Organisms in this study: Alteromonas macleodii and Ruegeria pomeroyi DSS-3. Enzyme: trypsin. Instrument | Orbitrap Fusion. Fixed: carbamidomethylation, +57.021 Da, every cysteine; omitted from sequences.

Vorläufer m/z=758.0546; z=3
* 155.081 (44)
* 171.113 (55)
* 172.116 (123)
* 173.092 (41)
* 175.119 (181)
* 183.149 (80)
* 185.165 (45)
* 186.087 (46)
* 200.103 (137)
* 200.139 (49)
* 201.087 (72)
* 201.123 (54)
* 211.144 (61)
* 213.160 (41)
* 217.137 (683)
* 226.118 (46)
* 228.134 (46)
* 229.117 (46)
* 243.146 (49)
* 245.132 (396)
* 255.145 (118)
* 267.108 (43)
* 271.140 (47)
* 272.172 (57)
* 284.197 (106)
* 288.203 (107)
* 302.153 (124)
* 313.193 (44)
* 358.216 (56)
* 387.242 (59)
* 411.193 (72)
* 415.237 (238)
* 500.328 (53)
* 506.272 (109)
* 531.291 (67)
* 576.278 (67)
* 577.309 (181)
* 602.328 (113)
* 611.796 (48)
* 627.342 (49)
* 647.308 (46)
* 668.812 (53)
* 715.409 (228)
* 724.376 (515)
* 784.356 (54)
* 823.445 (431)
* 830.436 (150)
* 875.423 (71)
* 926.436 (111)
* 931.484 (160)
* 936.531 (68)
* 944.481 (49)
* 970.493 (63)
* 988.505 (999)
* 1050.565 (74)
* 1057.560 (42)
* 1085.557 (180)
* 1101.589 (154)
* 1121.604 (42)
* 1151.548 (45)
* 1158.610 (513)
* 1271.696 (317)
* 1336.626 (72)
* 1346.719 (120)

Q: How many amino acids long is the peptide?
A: Residue count: 21.

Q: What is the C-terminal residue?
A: It is arginine (R).

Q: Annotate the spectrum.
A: [(175.12, "y1"), (200.10, "b3"), (243.15, "a4"), (255.15, "y2-NH3"), (271.14, "b4"), (272.17, "y2"), (506.27, "y4"), (576.28, "b11²⁺"), (577.31, "y5"), (611.80, "b12²⁺"), (668.81, "b13²⁺"), (724.38, "y6"), (823.45, "y7"), (926.44, "b9"), (936.53, "y8"), (1050.57, "y9"), (1121.60, "y10"), (1151.55, "b11"), (1336.63, "b13"), (1346.72, "y12")]

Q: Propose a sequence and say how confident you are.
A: AAGAEFLHEPQANIVFASFPR [0.99]

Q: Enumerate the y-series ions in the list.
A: y1, y2, y4, y5, y6, y7, y8, y9, y10 and y12.